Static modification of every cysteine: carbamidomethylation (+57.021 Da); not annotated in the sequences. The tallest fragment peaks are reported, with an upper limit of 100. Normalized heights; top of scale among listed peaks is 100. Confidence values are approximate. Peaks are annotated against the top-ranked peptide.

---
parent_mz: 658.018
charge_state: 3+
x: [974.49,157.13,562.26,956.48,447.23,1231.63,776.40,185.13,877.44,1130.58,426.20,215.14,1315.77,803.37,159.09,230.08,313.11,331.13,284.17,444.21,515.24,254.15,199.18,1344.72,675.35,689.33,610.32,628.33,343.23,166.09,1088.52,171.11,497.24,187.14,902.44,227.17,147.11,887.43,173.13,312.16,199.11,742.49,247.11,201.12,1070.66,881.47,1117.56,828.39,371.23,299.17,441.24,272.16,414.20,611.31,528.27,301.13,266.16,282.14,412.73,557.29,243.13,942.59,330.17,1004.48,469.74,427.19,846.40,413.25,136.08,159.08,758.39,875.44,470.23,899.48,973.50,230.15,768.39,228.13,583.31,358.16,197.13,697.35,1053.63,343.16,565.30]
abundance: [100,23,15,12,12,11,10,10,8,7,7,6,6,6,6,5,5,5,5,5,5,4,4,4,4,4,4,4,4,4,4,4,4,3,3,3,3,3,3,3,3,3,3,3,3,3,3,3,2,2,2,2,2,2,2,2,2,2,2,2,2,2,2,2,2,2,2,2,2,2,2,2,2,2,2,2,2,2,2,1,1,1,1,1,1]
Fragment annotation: 147.11 is y1, 284.17 is y2, 447.23 is y3, 562.26 is y4, 675.35 is y5, 776.40 is y6, 877.44 is y7, 974.49 is y8, 1130.58 is y10, 1231.63 is y11, 1344.72 is y12, 185.13 is b2, 299.17 is b3, 414.20 is b4, 515.24 is b5, 628.33 is b6, 899.48 is b9, 266.16 is y2-H2O, 956.48 is y8-H2O, 282.14 is b3-NH3, 497.24 is b5-H2O, 610.32 is b6-H2O, 611.31 is b6-NH3, 881.47 is b9-H2O, 157.13 is a2, 159.08 is int TG, 171.11 is int PT-CO, 187.14 is int TI-CO, 197.13 is int VP, 199.11 is int PT, 199.18 is int II-CO, 215.14 is int TI, 227.17 is int II, 228.13 is int LN, 230.08 is int ND, 254.15 is int GVP, 272.16 is int ITG, 301.13 is int YH, 312.16 is int DTI-H2O, 313.11 is int NDT-H2O, 330.17 is int DTI, 331.13 is int NDT, 343.16 is int LND, 371.23 is int ITGV, 444.21 is int LNDT, 528.27 is int PTTIN[+0.9840], 136.08 is Imm-Y
Candidates, best first:
1) ALNDTIITGVPTTIN[+0.9840]YHK (confidence 99%)
PTMs: deamidation on N15
Matched intensity: 76%
Backbone bonds with an ion: 16 of 17
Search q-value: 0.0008
Observed mass: 1971.032 Da

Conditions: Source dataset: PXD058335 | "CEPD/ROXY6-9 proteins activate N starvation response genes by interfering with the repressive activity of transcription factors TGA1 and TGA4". Species: Arabidopsis thaliana. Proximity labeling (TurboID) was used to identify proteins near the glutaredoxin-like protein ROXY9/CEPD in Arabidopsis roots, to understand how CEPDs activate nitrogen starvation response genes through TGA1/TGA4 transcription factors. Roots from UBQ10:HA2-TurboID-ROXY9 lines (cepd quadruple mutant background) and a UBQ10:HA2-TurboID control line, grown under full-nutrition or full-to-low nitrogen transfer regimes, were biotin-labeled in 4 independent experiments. enzyme=trypsin. The mass spectrometer was Q Exactive HF. Where isotope peaks gave a fragment's charge, it was converted to its singly charged m/z.